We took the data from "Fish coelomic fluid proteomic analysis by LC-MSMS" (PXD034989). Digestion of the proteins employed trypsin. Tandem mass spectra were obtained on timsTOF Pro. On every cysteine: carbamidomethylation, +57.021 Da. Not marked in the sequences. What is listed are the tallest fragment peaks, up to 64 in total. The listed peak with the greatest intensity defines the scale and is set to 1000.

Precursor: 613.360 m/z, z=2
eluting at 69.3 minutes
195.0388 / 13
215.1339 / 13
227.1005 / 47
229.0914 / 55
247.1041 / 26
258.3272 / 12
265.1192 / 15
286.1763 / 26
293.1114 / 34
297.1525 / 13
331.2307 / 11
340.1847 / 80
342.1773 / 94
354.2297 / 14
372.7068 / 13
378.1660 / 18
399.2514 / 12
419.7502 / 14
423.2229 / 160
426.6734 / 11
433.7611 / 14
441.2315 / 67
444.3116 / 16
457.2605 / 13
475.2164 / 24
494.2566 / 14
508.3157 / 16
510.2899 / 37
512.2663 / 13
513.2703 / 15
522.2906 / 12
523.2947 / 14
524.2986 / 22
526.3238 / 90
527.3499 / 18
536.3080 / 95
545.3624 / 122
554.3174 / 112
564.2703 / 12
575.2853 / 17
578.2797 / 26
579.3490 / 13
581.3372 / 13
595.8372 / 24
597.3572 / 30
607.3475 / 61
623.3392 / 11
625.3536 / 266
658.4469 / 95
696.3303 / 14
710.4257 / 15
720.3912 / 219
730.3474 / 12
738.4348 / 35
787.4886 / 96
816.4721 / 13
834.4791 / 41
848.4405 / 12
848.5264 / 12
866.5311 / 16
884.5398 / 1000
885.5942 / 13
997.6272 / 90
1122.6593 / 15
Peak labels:
y3 +ALK	331.2307
y4 +L	444.3116
y5 +T	545.3624
y6 +I	658.4469
y7 +E	787.4886
y8 +P	884.5398
y9 +I	997.6272
b2 +NN	229.0914
b3 +I	342.1773
y5-H2O	527.3499
y8-H2O	866.5311
internal-PE	227.1005
internal-TLA	286.1763
internal-IPE	340.1847
internal-PEIT	441.2315
internal-EITL	457.2605
internal-PEITL	554.3174
internal-PEITLA	625.3536
Candidate peptides:
- NNIPEITLALK [0.99]
Modified residues: none; Calculated monoisotopic mass: 1224.7078 Da; Bonds covered: 7 of 10; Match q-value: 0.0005